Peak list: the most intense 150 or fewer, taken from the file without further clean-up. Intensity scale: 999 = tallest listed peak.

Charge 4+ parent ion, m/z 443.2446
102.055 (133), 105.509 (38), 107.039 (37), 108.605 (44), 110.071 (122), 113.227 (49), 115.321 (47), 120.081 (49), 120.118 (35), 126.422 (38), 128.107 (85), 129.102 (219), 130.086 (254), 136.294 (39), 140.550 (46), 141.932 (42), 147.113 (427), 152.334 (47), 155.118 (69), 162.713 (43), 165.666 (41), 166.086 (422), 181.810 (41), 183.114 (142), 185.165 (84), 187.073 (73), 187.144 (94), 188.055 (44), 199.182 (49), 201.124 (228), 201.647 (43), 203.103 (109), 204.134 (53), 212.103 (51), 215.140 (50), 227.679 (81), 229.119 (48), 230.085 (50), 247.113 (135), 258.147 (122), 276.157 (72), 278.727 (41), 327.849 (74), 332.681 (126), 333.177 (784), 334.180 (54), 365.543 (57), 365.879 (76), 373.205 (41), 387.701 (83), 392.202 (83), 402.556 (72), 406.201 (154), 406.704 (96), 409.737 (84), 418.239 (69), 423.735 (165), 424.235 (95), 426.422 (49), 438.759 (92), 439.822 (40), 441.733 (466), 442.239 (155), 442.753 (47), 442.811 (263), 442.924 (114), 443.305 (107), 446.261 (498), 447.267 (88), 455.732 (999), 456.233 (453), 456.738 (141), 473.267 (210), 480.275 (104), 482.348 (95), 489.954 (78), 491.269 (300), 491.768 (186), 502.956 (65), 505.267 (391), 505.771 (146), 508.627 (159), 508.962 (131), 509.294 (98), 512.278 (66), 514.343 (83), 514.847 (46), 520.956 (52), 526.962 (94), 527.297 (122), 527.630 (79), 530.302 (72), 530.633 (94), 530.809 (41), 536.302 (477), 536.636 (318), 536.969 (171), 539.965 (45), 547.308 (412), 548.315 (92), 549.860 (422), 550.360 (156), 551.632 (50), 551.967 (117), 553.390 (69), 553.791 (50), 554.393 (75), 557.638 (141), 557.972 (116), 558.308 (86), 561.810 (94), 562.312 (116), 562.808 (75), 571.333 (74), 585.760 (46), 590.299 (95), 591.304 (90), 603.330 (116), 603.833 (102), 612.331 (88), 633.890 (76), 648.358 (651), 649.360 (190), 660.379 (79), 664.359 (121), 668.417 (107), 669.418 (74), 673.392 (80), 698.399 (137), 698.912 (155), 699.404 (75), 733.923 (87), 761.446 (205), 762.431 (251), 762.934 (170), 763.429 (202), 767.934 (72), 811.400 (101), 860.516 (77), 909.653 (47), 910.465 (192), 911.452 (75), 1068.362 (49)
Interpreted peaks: 147.113 y1, 276.157 y2, 333.177 y3, 446.261 y4, 547.308 y5, 648.358 y6, 761.446 y7, 860.516 y8, 633.890 y11++, 698.399 y12++, 733.923 y13++, 762.431 y14++, 508.627 y14+++, 557.638 y15+++, 247.113 b2, 910.465 b8, 455.732 b8++, 505.267 b9++, 561.810 b10++, 612.331 b11++, 129.102 y1-H2O, 130.086 y1-NH3, 258.147 y2-H2O, 183.114 b2-CH4SO, 603.330 b11-H2O++, 187.073 internal GE, 187.144 internal LT-CO, 203.103 internal TT, 215.140 internal LT, 102.055 immonium E, 110.071 immonium H, 334.180 y3 iso1, 447.267 y4 iso1, 456.233 b8++ iso1, 456.738 b8++ iso2, 505.771 b9++ iso1, 508.962 y14+++ iso1, 509.294 y14+++ iso2, 548.315 y5 iso1, 557.972 y15+++ iso1, 558.308 y15+++ iso2, 562.312 b10++ iso1, 603.833 b11-H2O++ iso1, 649.360 y6 iso1, 762.934 y14++ iso1
Best candidate: VM(+15.99)GAELRHVLTTLGEK (prob. 0.99)
Modified residues: oxidation on M2
Molecular formula: C76H132N22O24S
Precursor mass error: -0.7 ppm
Share of listed intensity explained: 48%
Organism: Homo sapiens
Measured neutral mass: 1768.949 Da

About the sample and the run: The specimen is from Homo sapiens. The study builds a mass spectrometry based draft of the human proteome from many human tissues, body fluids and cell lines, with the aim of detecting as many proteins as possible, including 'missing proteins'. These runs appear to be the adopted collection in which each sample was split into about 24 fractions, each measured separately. Digestion was done with trypsin. Precursors were fragmented using HCD.